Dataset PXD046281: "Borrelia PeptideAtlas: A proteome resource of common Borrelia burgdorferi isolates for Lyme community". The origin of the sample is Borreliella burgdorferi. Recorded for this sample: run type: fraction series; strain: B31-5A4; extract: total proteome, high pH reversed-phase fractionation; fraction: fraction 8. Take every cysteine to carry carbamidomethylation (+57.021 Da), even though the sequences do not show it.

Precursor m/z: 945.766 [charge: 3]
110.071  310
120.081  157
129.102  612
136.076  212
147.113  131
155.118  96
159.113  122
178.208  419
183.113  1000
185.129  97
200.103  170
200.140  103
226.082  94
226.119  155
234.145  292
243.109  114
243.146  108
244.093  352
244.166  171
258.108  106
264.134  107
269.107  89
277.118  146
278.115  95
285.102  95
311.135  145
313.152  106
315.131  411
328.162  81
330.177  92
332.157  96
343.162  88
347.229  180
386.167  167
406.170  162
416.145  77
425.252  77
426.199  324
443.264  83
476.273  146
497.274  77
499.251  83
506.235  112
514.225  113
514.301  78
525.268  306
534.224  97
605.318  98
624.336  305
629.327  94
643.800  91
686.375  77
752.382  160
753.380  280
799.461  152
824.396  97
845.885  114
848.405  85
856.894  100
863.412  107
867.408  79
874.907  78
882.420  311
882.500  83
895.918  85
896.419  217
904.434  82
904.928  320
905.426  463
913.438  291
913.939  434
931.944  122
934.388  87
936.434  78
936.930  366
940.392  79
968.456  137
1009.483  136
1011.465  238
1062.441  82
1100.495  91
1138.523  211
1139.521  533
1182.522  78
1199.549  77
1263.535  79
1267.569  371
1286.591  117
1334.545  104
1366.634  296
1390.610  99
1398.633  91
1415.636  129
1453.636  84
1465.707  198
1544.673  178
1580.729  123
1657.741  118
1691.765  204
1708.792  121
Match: TLEM[Oxidation]FDKVM[Oxidation]QDVVEEEQFEEISK
Reliability: 0.98
Bond coverage: 13 of 22; Residues whose order the peaks leave open: T1-M9, E16-Q17
Assignments: 147.11: y1, 234.15: y2, 347.23: y3, 476.27: y4, 605.32: y5, 752.38: y6, 1009.48: y8, 1138.52: y9, 1267.57: y10, 1366.63: y11, 1465.71: y12, 1580.73: y13, 1708.79: y14, 129.10: y1-H2O, 1691.77: y14-NH3, 343.16: QDV internal, 534.22: EEQF internal, 120.08: imm(F)